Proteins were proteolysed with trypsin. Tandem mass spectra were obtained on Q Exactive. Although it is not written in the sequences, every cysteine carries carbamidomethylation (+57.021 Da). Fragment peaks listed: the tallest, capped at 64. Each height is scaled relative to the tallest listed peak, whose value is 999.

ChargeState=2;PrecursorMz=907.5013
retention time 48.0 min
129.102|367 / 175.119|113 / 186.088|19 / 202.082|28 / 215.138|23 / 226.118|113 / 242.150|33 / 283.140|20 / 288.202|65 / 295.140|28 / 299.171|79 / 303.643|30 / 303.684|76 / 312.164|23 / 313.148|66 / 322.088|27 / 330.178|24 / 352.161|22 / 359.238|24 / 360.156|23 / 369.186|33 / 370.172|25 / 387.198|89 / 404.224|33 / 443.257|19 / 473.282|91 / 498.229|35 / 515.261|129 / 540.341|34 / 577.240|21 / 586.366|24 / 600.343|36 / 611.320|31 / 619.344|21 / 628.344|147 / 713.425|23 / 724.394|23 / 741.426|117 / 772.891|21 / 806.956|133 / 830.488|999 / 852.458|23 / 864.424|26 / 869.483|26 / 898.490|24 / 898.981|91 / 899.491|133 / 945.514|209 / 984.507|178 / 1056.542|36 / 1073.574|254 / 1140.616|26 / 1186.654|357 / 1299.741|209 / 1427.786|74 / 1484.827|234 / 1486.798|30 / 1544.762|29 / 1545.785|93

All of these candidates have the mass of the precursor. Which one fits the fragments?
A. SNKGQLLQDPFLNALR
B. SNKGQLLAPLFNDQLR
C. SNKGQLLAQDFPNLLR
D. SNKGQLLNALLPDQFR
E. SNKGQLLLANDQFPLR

A = SNKGQLLQDPFLNALR.

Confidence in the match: 0.99
Peaks accounted for:
* 175.12 = y1
* 288.20 = y2
* 359.24 = y3
* 473.28 = y4
* 586.37 = y5
* 830.49 = y7
* 945.51 = y8
* 1073.57 = y9
* 1186.65 = y10
* 1299.74 = y11
* 1427.79 = y12
* 1484.83 = y13
* 806.96 = y14++
* 202.08 = b2
* 330.18 = b3
* 387.20 = b4
* 515.26 = b5
* 628.34 = b6
* 741.43 = b7
* 869.48 = b8
* 984.51 = b9
* 1056.54 = y9-NH3
* 312.16 = b3-H2O
* 313.15 = b3-NH3
* 369.19 = b4-H2O
* 370.17 = b4-NH3
* 498.23 = b5-NH3
* 611.32 = b6-NH3
* 724.39 = b7-NH3
* 852.46 = b8-NH3
* 600.34 = a6
* 713.43 = a7
* 898.49 = parent-H2O++
* 898.98 = parent-NH3++
* 186.09 = int GQ
* 242.15 = int QL
* 299.17 = int GQL
* 360.16 = int DPF